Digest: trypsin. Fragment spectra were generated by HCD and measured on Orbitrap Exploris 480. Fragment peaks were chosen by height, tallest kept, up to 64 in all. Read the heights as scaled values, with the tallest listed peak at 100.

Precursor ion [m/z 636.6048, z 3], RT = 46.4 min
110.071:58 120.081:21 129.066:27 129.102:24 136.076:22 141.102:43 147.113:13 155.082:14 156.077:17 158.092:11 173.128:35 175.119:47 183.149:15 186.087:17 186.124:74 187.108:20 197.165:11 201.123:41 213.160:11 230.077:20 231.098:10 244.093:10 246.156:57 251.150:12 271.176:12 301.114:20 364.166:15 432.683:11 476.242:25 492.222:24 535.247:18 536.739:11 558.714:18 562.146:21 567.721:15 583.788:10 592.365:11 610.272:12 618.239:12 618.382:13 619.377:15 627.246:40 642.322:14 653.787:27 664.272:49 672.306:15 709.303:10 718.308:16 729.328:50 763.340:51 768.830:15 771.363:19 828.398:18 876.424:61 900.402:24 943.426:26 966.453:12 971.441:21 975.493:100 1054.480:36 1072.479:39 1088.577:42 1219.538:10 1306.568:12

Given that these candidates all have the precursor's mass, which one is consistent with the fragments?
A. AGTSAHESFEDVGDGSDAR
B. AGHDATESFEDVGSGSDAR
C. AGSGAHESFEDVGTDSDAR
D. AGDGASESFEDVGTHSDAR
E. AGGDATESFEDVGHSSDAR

Chosen: E (AGGDATESFEDVGHSSDAR).

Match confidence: 0.99
Identified fragments:
  175.119 y1
  246.156 y2
  535.247 y5
  672.306 y6
  729.328 y7
  828.398 y8
  943.426 y9
  536.739 y10++
  1219.538 y11
  610.272 y11++
  1306.568 y12
  653.787 y12++
  718.308 y13++
  768.830 y14++
  129.066 b2
  186.087 b3
  301.114 b4
  709.303 y13-H2O++
  158.092 a3
  230.077 internal GGD
  244.093 internal GDA
  110.071 imm(H)
  120.081 imm(F)